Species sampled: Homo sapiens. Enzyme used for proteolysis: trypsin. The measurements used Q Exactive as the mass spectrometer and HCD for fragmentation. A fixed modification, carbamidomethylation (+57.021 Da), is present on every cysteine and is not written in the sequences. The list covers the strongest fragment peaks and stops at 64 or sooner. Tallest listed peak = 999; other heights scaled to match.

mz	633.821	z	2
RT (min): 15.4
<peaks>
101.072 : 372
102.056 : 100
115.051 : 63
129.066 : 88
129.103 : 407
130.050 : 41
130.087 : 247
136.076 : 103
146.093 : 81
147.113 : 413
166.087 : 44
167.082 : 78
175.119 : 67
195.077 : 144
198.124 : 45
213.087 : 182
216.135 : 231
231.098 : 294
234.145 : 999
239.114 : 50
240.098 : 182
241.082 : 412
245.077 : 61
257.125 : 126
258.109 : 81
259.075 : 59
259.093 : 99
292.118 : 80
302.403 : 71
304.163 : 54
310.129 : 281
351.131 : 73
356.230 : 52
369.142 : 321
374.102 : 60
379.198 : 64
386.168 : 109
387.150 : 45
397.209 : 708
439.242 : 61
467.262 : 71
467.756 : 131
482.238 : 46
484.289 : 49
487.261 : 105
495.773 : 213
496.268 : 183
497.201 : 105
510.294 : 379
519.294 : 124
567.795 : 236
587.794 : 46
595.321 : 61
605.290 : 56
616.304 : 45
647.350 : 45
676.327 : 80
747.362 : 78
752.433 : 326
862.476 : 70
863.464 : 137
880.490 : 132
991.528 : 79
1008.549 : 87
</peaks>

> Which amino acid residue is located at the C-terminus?
Lysine (K).

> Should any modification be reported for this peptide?
Affirmative: a diglycine remnant of ubiquitin on K5.

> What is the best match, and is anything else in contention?
EEQQK(+114.04)LYSK
How sure: 0.99

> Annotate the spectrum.
101.072 → immonium Q
102.056 → a1
129.103 → y1-H2O
130.087 → y1-NH3
136.076 → immonium Y
147.113 → y1
216.135 → y2-H2O
231.098 → a2
234.145 → y2
240.098 → int EQ-H2O
241.082 → b2-H2O
257.125 → int QQ
258.109 → int EQ
259.093 → b2
356.230 → int K(+114.04)L
369.142 → b3-H2O
379.198 → y3-H2O
386.168 → int EQQ
387.150 → b3
397.209 → y3
484.289 → int QK(+114.04)L
495.773 → y7-H2O^2
496.268 → y7-NH3^2
497.201 → b4-H2O
510.294 → y4
519.294 → int K(+114.04)LY
647.350 → int QK(+114.04)LY
752.433 → y5
862.476 → y6-H2O
863.464 → y6-NH3
880.490 → y6
991.528 → y7-NH3
1008.549 → y7